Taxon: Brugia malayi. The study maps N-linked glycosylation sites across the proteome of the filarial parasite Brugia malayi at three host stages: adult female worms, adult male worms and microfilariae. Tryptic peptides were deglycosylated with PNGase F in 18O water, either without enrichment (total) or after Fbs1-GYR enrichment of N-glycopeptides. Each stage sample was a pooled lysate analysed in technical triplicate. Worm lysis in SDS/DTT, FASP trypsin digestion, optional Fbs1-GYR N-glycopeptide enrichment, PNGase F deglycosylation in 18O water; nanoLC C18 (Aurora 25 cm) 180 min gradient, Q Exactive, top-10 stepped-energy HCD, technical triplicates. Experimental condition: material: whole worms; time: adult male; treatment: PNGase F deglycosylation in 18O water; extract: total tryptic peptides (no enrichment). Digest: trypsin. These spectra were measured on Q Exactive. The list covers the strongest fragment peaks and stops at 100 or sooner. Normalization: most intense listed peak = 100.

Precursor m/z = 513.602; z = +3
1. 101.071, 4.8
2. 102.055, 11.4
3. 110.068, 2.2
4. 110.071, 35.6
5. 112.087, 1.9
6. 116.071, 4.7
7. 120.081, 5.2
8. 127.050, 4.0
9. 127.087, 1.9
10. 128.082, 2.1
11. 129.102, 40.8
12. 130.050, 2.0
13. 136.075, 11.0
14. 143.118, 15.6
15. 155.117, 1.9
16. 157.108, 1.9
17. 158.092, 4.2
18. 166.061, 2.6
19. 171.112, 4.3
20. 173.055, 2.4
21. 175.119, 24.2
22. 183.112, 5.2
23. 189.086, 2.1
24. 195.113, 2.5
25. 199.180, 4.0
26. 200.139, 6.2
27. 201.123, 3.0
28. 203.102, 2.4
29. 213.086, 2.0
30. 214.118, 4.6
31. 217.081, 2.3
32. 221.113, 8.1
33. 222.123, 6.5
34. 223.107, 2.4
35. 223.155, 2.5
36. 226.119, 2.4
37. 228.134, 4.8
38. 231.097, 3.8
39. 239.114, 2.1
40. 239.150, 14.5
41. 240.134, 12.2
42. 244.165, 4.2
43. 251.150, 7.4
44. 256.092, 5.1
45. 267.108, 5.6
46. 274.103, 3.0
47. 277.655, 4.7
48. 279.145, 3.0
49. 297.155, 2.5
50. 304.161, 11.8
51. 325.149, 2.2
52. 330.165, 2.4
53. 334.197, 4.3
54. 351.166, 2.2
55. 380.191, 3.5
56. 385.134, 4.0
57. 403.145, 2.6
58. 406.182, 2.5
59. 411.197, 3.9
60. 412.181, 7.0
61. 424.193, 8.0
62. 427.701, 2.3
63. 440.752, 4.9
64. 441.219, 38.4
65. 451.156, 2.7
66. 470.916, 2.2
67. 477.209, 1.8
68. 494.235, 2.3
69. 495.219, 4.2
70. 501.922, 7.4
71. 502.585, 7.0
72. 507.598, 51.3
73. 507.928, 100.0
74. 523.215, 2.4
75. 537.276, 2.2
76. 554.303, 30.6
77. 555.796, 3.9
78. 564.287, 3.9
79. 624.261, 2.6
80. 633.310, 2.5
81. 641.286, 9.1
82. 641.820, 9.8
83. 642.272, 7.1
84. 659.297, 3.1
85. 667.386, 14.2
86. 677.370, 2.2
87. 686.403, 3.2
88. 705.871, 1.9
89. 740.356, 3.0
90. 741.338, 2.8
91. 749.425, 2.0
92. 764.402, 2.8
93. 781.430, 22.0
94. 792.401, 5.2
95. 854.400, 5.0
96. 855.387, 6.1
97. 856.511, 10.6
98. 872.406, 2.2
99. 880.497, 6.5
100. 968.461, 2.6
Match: QKGDTEVNLLHER - near certain, 99%
Modifications: none
Elemental formula: C64H107N21O23
Explained intensity: 74%
Backbone bonds with an ion: 10 of 12
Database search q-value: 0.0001
Order not shown by the fragments: G3-D4, T5-E6
Labelled peaks:
101.071	a1
102.055	imm. E
110.071	imm. H
112.087	imm. R-NH3
120.081	b2-H2O^2+
157.108	y1-H2O
158.092	y1-NH3
173.055	GD internal
175.119	y1
189.086	DT-CO internal
200.139	NL-CO internal
203.102	TE-CO internal
213.086	TE-H2O internal
214.118	VN internal
217.081	DT internal
221.113	y3^2+
223.155	LH-CO internal
228.134	NL internal
231.097	TE internal
239.114	HE-CO internal
239.150	b2-H2O
240.134	b2-NH3
251.150	LH internal
256.092	GDT-H2O internal
267.108	HE internal
274.103	GDT internal
277.655	y4^2+
297.155	b3-NH3
304.161	y2
330.165	TEV internal
334.197	y5^2+
380.191	LHE internal
403.145	GDTE internal
411.197	b4-H2O
412.181	b4-NH3
424.193	y3-NH3
427.701	b8-H2O^2+
440.752	y7^2+
441.219	y3
470.916	y12^3+
507.598	p-H2O^3+
507.928	p-NH3^3+
537.276	y4-NH3
554.303	y4
555.796	y9^2+
633.310	y11-NH3^2+
641.286	b6-H2O
641.820	y11^2+
642.272	b6-NH3
659.297	b6
667.386	y5
705.871	y12^2+
740.356	b7-H2O
741.338	b7-NH3
764.402	y6-NH3
781.430	y6
854.400	b8-H2O
855.387	b8-NH3
872.406	b8
880.497	y7
968.461	b9-NH3